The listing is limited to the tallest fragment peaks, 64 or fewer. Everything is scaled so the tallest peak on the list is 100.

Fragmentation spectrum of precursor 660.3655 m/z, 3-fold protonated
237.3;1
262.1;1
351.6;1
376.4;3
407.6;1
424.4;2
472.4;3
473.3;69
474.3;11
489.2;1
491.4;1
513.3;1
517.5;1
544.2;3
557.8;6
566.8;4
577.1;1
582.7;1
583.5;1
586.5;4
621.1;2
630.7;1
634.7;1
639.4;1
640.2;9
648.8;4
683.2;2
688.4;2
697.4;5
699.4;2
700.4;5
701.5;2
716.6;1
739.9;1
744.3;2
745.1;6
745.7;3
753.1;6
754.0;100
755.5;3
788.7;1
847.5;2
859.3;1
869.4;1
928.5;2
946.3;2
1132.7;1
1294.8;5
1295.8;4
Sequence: unidentified

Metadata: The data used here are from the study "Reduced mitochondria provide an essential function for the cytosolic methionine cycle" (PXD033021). The sample is from Paratrimastix pyriformis. Protein cleavage by trypsin. Data were collected with CID fragmentation on Orbitrap Fusion. Fragments were measured at unit resolution, so match them within 0.5 m/z.